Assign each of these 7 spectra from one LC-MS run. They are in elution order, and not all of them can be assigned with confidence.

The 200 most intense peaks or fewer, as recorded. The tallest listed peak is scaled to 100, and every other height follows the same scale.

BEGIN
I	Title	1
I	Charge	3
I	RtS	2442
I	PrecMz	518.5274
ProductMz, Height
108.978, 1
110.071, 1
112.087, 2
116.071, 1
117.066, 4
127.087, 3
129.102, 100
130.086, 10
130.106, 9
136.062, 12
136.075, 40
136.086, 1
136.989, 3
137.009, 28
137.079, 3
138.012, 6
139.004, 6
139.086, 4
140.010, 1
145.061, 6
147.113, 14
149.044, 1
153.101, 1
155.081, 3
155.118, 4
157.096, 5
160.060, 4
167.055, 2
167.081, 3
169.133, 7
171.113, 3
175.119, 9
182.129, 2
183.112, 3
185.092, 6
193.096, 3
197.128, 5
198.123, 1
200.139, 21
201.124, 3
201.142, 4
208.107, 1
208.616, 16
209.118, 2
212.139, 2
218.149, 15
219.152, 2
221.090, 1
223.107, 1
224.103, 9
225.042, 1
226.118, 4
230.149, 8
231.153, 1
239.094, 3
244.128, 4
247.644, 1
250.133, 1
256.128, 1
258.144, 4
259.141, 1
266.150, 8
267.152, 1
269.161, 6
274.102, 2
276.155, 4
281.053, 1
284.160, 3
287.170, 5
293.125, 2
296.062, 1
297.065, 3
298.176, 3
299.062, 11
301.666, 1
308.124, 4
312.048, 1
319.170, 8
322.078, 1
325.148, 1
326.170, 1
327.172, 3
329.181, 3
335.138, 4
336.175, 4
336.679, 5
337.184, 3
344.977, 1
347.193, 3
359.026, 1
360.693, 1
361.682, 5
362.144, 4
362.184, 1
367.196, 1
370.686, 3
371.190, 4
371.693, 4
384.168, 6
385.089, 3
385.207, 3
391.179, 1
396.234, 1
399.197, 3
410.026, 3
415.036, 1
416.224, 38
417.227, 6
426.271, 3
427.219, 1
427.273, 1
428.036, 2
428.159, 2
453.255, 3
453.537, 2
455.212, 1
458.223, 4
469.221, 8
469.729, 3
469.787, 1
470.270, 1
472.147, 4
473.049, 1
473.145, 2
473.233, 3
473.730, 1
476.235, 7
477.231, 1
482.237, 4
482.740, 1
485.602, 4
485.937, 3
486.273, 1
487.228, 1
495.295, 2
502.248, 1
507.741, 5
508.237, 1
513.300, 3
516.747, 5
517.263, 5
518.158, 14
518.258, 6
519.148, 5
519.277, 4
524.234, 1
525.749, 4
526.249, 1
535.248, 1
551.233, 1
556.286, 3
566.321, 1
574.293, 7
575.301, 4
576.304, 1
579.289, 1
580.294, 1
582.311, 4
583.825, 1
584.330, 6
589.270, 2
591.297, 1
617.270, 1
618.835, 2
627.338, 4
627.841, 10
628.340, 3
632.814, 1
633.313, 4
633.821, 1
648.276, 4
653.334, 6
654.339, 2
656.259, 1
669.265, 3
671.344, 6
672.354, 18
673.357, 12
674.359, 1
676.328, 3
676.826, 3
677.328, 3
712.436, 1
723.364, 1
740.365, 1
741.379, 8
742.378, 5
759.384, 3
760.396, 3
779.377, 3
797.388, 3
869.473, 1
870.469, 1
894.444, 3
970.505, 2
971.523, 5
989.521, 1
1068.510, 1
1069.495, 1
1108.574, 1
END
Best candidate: SGYSS[Phospho]PGS[Phospho]PGTPGSR (likely); or SGYS[Phospho]SPGS[Phospho]PGTPGSR (unlikely)
The site of the modification is ambiguous.
Measured neutral mass: 1552.560 Da
Peak labels (first sequence): y1 175.119 | y3 319.170 | y4 416.224 | y4(2+) 208.616 | y5(2+) 259.141 | y6 574.293 | y7 671.344 | y7(2+) 336.175 | b2 145.061 | b3 308.124 | y4-NH3 399.197 | y5-H2O(2+) 250.133 | y6-H2O 556.286 | y7-H2O 653.334 | y7-H2O(2+) 327.172 | y8-H3PO4 740.365 | y8-H3PO4(2+) 370.686 | y9-H3PO4 797.388 | y10-H3PO4 894.444 | a2 117.066 | internal PGT 256.128 | internal S[Phospho]PG 322.078 | Imm-R-NH3 112.087 | Imm-Y 136.075 | y4(2+) 13C 209.118 | y4 13C 417.227 | y6 13C 575.301 | y6 13C2 576.304 | y7-H2O 13C 654.339

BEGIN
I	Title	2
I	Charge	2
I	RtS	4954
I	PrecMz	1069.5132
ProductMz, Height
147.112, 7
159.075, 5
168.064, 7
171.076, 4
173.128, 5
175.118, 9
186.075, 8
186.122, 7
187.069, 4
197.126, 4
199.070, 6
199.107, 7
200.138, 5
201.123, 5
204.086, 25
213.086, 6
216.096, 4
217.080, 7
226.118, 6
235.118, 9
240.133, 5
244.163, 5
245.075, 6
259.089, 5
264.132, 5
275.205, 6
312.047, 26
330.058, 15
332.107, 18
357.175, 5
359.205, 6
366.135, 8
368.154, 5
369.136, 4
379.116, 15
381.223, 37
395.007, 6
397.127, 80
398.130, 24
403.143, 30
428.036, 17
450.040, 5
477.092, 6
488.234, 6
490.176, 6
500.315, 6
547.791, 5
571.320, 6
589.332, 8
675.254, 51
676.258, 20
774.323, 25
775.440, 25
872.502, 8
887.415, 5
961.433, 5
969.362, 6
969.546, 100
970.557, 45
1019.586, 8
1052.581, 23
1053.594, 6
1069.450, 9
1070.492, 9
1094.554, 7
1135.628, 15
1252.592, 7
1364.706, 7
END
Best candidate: [Acetyl]-SSDASQGVITT[Phospho]PPPPSIPHK (confident)
Calculated monoisotopic mass: 2137.0093 Da | Measured neutral mass: 2137.012 Da
Peak labels: y1 147.112 | y3 381.223 | y7 775.440 | y8 872.502 | y9 969.546 | b2 217.080 | b3 332.107 | b4 403.143 | b5 490.176 | b7 675.254 | b8 774.323 | b9 887.415 | y10-H3PO4 1052.581 | b2-H2O 199.070 | internal AS 159.075 | internal SI-CO 173.128 | internal DA 187.069 | internal SI 201.123 | internal SQ 216.096 | internal PH 235.118 | internal PPPPSI 589.332 | b7 13C 676.258 | y9 13C 970.557

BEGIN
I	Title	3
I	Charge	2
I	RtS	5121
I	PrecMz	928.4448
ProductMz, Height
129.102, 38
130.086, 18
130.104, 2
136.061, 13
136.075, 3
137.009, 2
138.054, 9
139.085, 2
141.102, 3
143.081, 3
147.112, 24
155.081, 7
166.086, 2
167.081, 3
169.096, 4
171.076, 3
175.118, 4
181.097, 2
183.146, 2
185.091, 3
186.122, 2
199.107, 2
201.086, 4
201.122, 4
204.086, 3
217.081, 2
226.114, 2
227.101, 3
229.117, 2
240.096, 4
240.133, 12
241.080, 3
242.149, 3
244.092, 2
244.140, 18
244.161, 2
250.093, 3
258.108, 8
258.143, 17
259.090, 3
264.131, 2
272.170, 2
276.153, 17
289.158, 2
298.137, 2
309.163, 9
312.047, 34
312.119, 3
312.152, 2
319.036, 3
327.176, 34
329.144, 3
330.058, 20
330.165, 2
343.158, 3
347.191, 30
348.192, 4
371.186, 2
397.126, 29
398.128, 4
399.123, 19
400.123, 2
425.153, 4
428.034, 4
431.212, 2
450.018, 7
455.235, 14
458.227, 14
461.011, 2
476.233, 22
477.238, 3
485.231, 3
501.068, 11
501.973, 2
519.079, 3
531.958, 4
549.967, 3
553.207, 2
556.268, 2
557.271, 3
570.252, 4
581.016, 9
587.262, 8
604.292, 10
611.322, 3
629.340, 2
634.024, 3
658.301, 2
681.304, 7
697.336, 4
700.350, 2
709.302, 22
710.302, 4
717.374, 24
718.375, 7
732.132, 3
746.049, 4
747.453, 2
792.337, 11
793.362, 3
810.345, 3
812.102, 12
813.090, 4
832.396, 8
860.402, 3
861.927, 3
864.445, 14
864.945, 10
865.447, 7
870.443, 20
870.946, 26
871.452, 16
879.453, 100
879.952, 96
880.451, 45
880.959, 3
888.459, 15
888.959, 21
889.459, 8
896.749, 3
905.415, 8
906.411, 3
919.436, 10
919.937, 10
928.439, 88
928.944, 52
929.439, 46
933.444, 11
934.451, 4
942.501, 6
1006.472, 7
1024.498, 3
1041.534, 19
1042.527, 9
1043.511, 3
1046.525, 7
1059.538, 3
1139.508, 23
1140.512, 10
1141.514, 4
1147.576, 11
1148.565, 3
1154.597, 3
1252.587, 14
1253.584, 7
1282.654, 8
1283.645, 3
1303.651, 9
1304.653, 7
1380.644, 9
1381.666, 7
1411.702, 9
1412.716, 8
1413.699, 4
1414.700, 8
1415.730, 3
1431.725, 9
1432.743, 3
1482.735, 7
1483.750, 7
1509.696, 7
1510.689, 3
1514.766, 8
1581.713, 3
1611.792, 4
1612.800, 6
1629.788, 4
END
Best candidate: RST[Phospho]QGVTLTDLQEAEK (probable); or RS[Phospho]TQGVTLTDLQEAEK (unlikely)
The site of the modification is ambiguous.
Calculated monoisotopic mass: 1854.8724 Da | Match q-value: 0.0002 | Measured neutral mass: 1854.875 Da
Peak labels (first sequence): y1 147.112 | y2 276.153 | y3 347.191 | y4 476.233 | y5 604.292 | y6 717.374 | y7 832.396 | y8 933.444 | y9 1046.525 | y10 1147.576 | y13 1431.725 | b2 244.140 | b3 425.153 | b4 553.207 | b6 709.302 | b7 810.345 | b10 1139.508 | b10(2+) 570.252 | b11 1252.587 | b12 1380.644 | b13 1509.696 | y1-H2O 129.102 | y1-NH3 130.086 | y2-H2O 258.143 | y3-NH3 330.165 | y4-H2O 458.227 | y5-NH3 587.262 | y6-NH3 700.350 | y13-H2O 1413.699 | y13-NH3 1414.700 | y14-H3PO4 1514.766 | b3-H3PO4 327.176 | b4-H3PO4 455.235 | b6-H3PO4 611.322 | b7-H2O 792.337 | b8-H2O 905.415 | b9-H2O 1006.472 | b10-H3PO4 1041.534 | b11-H3PO4 1154.597 | b12-H3PO4 1282.654 | b13-H3PO4 1411.702 | b14-H3PO4 1482.735 | b15-H3PO4 1611.792 | a6 681.304 | precursor-H3PO4(2+) 879.453 | precursor-H2O(2+) 919.436 | precursor(2+) 928.439 | internal EA 201.086 | internal VT 201.122 | internal TD 217.081 | internal DL 229.117 | internal QE-H2O 240.096 | internal LQ 242.149 | internal QE 258.108 | internal QEA 329.144 | internal TLTD 431.212 | y1-H2O 13C 130.104 | y3 13C 348.192 | y4 13C 477.238 | b6 13C 710.302 | y6 13C 718.375 | precursor-H3PO4(2+) 13C 879.952 | precursor-H3PO4(2+) 13C2 880.451 | precursor-H3PO4(2+) 13C3 880.959 | b8-H2O 13C 906.411 | precursor-H2O(2+) 13C 919.937 | precursor(2+) 13C 928.944 | precursor(2+) 13C2 929.439 | y8 13C 934.451 | b10 13C 1140.512 | b10 13C2 1141.514 | b11 13C 1253.584 | b13-H3PO4 13C 1412.716 | b14-H3PO4 13C 1483.750 | b13 13C 1510.689 | b15-H3PO4 13C 1612.800

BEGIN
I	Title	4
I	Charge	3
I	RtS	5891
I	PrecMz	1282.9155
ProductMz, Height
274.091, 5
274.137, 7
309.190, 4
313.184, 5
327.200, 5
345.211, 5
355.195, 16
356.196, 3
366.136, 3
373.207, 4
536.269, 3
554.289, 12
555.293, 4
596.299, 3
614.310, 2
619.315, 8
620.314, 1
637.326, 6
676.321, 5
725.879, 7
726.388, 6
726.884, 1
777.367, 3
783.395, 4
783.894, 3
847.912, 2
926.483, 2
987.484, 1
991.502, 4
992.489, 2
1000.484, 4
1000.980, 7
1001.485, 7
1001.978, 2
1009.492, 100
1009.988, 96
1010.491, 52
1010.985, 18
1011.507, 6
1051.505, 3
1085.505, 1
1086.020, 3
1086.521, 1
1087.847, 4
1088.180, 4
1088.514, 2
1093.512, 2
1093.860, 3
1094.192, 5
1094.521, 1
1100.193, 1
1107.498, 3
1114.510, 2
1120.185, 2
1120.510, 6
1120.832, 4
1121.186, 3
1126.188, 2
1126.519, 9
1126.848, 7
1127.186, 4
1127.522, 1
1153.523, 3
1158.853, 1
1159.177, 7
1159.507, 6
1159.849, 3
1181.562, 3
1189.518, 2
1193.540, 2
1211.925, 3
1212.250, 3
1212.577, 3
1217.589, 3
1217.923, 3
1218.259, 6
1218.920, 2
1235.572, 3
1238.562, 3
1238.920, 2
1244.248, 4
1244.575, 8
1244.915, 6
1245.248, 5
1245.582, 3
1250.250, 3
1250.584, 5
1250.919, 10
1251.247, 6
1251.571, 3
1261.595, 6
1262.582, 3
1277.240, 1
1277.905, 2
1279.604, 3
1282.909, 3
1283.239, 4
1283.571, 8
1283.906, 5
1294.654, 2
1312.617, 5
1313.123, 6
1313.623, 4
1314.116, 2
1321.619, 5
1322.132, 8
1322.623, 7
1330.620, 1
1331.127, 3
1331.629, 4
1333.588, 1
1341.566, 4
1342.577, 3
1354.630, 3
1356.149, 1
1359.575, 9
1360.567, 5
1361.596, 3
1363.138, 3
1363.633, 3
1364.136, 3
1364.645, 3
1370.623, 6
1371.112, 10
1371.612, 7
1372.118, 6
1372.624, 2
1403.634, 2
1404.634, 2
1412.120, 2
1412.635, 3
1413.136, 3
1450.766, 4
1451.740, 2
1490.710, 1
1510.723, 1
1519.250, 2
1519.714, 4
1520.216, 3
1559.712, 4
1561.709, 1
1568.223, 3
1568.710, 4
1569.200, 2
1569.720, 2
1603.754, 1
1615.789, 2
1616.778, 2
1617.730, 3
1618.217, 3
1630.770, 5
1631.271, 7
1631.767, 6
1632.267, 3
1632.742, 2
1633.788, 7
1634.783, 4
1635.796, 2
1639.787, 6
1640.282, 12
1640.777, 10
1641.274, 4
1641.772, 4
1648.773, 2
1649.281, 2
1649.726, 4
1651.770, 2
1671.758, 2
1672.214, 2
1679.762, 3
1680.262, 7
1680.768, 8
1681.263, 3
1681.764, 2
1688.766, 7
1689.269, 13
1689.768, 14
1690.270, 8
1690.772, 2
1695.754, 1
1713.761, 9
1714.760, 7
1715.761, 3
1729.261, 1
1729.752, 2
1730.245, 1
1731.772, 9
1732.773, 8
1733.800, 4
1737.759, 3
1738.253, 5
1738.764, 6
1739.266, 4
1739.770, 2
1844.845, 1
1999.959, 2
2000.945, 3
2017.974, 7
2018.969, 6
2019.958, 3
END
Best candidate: ATTVPGSPSKT[Phospho]PEEVST[Phospho]PPEEDRLYLQTPTSSER (probable); or ATTVPGSPSKT[Phospho]PEEVS[Phospho]TPPEEDRLYLQTPTSSER (unlikely)
The site of the modification is ambiguous.
Calculated monoisotopic mass: 3845.7286 Da | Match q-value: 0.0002 | Measured neutral mass: 3845.725 Da
Peak labels (first sequence): y6 676.321 | y7 777.367 | y10 1181.562 | y11 1294.654 | y12 1450.766 | y12(2+) 725.879 | y13(2+) 783.395 | y14(2+) 847.912 | y17 2017.974 | y17(2+) 1009.492 | y23(2+) 1370.623 | y30(2+) 1737.759 | b3 274.137 | b4 373.207 | b7 614.310 | b10 926.483 | b11 1107.498 | b13 1333.588 | b15 1561.709 | y17-H2O 1999.959 | y17-H2O(2+) 1000.484 | y17-NH3(2+) 1000.980 | y23-H3PO4(2+) 1321.619 | y23-H2O(2+) 1361.596 | y24-H3PO4(2+) 1412.120 | y26-H3PO4(2+) 1519.714 | y27-H3PO4(2+) 1568.223 | y30-H3PO4(2+) 1688.766 | y30-NH3(2+) 1729.261 | b4-H2O 355.195 | b7-H2O 596.299 | b17-H3PO4 1731.772 | b31-H3PO4(2+) 1679.762 | a4 345.211 | precursor-H3PO4(3+) 1250.250 | precursor-NH3(3+) 1277.240 | precursor(3+) 1282.909 | internal PSK 313.184 | internal PGSPSK 554.289 | b4-H2O 13C 356.196 | internal PGSPSK 13C 555.293 | y13(2+) 13C 783.894 | y17-NH3(2+) 13C 1001.485 | y17(2+) 13C 1009.988 | y17(2+) 13C2 1010.491 | y17(2+) 13C3 1010.985 | precursor-H3PO4(3+) 13C 1250.584 | precursor-H3PO4(3+) 13C2 1250.919 | precursor-H3PO4(3+) 13C3 1251.247 | precursor(3+) 13C 1283.239 | precursor(3+) 13C2 1283.571 | precursor(3+) 13C3 1283.906 | y23-H3PO4(2+) 13C 1322.132 | y23-H3PO4(2+) 13C2 1322.623 | y23(2+) 13C 1371.112 | y23(2+) 13C2 1371.612 | y23(2+) 13C3 1372.118 | y26-H3PO4(2+) 13C 1520.216 | b31-H3PO4(2+) 13C 1680.262 | b31-H3PO4(2+) 13C2 1680.768 | b31-H3PO4(2+) 13C3 1681.263 | y30-H3PO4(2+) 13C 1689.269 | y30-H3PO4(2+) 13C2 1689.768 | y30-H3PO4(2+) 13C3 1690.270 | y30-NH3(2+) 13C 1729.752 | y30-NH3(2+) 13C2 1730.245 | b17-H3PO4 13C 1732.773 | y30(2+) 13C 1738.253 | y30(2+) 13C2 1738.764 | y30(2+) 13C3 1739.266 | y17 13C 2018.969 | y17 13C2 2019.958

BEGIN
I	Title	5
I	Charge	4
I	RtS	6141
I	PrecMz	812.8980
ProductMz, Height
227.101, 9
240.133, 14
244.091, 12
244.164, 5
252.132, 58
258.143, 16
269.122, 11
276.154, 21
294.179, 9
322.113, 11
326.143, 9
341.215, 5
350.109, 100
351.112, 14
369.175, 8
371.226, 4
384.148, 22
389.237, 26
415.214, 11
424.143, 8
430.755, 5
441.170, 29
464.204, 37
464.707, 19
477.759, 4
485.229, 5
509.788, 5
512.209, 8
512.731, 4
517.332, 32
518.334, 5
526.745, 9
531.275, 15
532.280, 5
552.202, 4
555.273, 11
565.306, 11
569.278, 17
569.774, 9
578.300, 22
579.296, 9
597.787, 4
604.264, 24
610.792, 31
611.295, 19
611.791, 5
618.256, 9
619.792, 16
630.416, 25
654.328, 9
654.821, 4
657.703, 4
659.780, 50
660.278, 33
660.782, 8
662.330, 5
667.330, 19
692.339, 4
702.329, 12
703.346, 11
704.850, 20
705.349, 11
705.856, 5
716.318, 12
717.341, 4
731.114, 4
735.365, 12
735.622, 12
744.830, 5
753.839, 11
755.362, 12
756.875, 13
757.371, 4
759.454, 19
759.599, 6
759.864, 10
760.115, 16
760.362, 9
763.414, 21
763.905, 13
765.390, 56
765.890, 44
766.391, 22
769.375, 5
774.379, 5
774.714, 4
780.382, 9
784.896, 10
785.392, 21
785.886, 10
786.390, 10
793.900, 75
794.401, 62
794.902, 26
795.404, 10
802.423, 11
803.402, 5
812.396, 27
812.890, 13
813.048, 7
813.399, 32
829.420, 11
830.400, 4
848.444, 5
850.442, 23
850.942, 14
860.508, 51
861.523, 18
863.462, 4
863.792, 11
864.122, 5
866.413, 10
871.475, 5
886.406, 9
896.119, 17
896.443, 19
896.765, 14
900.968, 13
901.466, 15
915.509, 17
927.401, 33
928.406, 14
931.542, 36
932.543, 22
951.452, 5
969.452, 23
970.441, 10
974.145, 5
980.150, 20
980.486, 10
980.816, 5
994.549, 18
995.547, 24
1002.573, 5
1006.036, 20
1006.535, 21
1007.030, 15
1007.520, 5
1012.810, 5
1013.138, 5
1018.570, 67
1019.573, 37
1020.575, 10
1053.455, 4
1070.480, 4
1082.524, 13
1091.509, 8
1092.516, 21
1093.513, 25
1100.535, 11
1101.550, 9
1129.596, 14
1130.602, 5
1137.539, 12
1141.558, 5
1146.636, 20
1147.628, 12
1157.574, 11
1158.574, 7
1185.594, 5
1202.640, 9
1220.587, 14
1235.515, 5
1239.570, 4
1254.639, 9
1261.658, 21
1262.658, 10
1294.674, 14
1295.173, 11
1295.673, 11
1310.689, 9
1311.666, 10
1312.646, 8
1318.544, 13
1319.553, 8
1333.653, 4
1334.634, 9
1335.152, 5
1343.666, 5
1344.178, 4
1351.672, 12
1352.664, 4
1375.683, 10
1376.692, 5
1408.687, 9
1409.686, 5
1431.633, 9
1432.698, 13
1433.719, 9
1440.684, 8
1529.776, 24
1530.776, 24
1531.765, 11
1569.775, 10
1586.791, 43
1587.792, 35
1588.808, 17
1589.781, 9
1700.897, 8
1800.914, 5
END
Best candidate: NVPAT[Phospho]PPRTGS[Phospho]PLTIGPGNDQSATEIKIEK (probable); or NVPAT[Phospho]PPRT[Phospho]GSPLTIGPGNDQSATEIKIEK (unlikely); or NVPATPPRT[Phospho]GS[Phospho]PLTIGPGNDQSATEIKIEK (unlikely)
The site of the modification is ambiguous.
Calculated monoisotopic mass: 3247.5527 Da | Measured neutral mass: 3247.563 Da
Peak labels (first sequence): y2 276.154 | y3 389.237 | y4 517.332 | y5 630.416 | y6 759.454 | y7 860.508 | y7(2+) 430.755 | y8 931.542 | y9 1018.570 | y9(2+) 509.788 | y10 1146.636 | y11 1261.658 | y14 1529.776 | y14(2+) 765.390 | y15 1586.791 | y15(2+) 793.900 | y16(2+) 850.442 | y17 1800.914 | y17(2+) 900.968 | y19(2+) 1006.036 | y25(2+) 1343.666 | y25(3+) 896.119 | y2-H2O 258.143 | y3-H2O 371.226 | y10-NH3 1129.596 | y10-NH3(2+) 565.306 | y14-NH3(2+) 756.875 | y15-NH3 1569.775 | y15-H2O(2+) 784.896 | y15-NH3(2+) 785.392 | y25-H3PO4(2+) 1294.674 | y25-NH3(2+) 1335.152 | precursor(4+) 812.890 | internal PGN 269.122 | internal GPGN 326.143 | internal PAT[Phospho] 350.109 | internal PGND 384.148 | internal ATEI 415.214 | internal PGNDQ 512.209 | internal PAT[Phospho] 13C 351.112 | y4 13C 518.334 | y14-NH3(2+) 13C 757.371 | y14(2+) 13C 765.890 | y14(2+) 13C2 766.391 | y15(2+) 13C 794.401 | y15(2+) 13C2 794.902 | y15(2+) 13C3 795.404 | y16(2+) 13C 850.942 | y17(2+) 13C 901.466 | y8 13C 932.543 | y19(2+) 13C 1006.535 | y19(2+) 13C2 1007.030 | y9 13C 1019.573 | y9 13C2 1020.575 | y10-NH3 13C 1130.602 | y11 13C 1262.658 | y25-H3PO4(2+) 13C 1295.173 | y25-H3PO4(2+) 13C2 1295.673 | y25(2+) 13C 1344.178 | y14 13C 1530.776 | y15 13C 1587.792 | y15 13C2 1588.808

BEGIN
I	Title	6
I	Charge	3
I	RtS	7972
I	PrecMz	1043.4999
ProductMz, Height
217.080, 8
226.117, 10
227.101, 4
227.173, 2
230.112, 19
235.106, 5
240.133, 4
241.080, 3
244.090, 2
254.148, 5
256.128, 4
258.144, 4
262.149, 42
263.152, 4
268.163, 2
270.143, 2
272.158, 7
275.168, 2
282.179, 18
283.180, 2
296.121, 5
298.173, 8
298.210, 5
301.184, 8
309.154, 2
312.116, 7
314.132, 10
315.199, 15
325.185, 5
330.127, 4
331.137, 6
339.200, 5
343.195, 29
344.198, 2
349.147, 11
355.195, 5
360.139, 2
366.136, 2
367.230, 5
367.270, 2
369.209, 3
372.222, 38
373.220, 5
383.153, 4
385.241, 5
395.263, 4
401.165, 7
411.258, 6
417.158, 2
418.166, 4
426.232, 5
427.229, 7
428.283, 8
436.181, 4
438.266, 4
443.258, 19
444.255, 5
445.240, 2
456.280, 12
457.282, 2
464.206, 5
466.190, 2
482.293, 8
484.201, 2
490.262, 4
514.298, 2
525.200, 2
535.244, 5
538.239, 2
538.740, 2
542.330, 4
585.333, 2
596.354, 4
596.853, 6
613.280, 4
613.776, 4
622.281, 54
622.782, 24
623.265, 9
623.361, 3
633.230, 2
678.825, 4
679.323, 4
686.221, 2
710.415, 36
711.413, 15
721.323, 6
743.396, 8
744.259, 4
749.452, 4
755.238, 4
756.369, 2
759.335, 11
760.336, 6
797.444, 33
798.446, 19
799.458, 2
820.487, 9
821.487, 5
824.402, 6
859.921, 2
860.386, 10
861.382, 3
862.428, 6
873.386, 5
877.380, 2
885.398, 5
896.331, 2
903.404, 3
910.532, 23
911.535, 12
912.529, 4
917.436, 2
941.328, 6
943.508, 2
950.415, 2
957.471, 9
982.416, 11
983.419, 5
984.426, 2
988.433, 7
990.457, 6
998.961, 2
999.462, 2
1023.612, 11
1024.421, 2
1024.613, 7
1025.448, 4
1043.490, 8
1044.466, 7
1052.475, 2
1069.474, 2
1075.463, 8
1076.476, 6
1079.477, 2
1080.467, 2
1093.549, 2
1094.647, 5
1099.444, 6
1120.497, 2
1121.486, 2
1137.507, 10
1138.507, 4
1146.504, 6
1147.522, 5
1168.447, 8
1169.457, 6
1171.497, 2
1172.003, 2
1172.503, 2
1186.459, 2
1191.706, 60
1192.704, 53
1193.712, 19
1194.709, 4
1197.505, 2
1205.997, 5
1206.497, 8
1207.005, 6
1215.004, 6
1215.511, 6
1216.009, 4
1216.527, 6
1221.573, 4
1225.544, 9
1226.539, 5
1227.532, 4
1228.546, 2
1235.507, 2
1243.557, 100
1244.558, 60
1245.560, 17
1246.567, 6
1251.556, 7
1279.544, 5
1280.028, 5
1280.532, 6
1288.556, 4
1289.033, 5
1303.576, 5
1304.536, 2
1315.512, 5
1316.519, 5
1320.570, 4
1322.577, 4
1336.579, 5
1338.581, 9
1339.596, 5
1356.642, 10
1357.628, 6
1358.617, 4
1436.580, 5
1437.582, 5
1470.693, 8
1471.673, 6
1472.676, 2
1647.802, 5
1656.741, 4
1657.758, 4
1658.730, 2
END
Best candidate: NSFS[Phospho]FSDEKLNSPTDSTPALLSPAVAPQK (unlikely); or NSFSFS[Phospho]DEKLNSPTDSTPALLSPAVAPQK (unlikely); or NSFSFSDEKLNS[Phospho]PTDSTPALLSPAVAPQK (unlikely)
The site of the modification is ambiguous.
Measured neutral mass: 3127.478 Da
Peak labels (first sequence): y2 275.168 | y3 372.222 | y4 443.258 | y5 542.330 | y7 710.415 | y8 797.444 | y9 910.532 | y10 1023.612 | y11 1094.647 | y12 1191.706 | y12(2+) 596.354 | b3 349.147 | y2-NH3 258.144 | y3-NH3 355.195 | y4-NH3 426.232 | b3-H2O 331.137 | b4-H3PO4 418.166 | b8-H3PO4 896.331 | b9-H3PO4 1024.421 | b10-H3PO4 1137.507 | b11-H3PO4 1251.556 | b12-H3PO4 1338.581 | precursor(3+) 1043.490 | internal SPA 256.128 | internal PAV 268.163 | internal TPA 270.143 | internal PAL 282.179 | internal PTD-H2O 296.121 | internal LSP 298.173 | internal ALL 298.210 | internal PTD 314.132 | internal PAVA 339.200 | internal LSPA 369.209 | internal ALLS 385.241 | internal PALL 395.263 | internal SPTD 401.165 | internal LLSP 411.258 | internal PALLS 482.293 | internal PAL 13C 283.180 | y12(2+) 13C 596.853 | y7 13C 711.413 | y8 13C 798.446 | y9 13C 911.535 | y10 13C 1024.613 | b10-H3PO4 13C 1138.507 | y12 13C 1192.704 | y12 13C2 1193.712 | y12 13C3 1194.709 | b12-H3PO4 13C 1339.596

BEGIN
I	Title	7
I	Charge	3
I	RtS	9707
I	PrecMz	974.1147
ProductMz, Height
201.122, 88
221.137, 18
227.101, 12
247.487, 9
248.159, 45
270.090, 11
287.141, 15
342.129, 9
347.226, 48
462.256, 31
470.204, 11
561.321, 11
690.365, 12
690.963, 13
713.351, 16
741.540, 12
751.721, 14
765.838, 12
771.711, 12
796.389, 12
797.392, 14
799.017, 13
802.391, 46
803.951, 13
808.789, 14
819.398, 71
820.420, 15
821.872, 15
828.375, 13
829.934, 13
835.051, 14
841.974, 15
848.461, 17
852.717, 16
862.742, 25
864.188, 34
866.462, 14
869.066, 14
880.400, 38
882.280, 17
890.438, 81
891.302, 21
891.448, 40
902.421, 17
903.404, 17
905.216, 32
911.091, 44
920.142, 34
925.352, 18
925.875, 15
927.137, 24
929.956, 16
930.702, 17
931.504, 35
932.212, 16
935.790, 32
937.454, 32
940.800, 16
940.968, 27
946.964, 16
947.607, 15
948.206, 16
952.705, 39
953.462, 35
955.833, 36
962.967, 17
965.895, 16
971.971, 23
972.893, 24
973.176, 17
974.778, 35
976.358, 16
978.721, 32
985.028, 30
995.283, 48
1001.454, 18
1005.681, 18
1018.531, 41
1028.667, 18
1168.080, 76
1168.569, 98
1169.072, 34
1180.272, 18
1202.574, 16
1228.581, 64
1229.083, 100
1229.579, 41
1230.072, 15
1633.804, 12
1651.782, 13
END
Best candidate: SLMSS[Phospho]PEDLTKDFEELKAEEVDVTK (probable); or SLMS[Phospho]SPEDLTKDFEELKAEEVDVTK (unlikely)
The site of the modification is ambiguous.
Calculated monoisotopic mass: 2919.3348 Da | Measured neutral mass: 2919.322 Da
Peak labels (first sequence): y2 248.159 | y3 347.226 | y4 462.256 | y5 561.321 | y6 690.365 | y7 819.398 | y8 890.438 | y9 1018.531 | y14 1651.782 | y16(2+) 940.968 | y20(2+) 1168.080 | b2 201.122 | y7-NH3 802.391 | y14-H2O 1633.804 | y21-H3PO4(2+) 1202.574 | internal PED 342.129 | y8 13C 891.448

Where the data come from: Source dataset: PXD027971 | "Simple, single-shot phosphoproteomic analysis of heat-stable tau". The study covers Macaca mulatta and Rattus norvegicus. Sample conditions: material: dorsolateral prefrontal cortex; time: 7 years of age; age group: young; extract: heat-stable fraction, TiO2 phosphopeptide enrichment. For digestion, trypsin was used. Spectra were acquired on Q Exactive.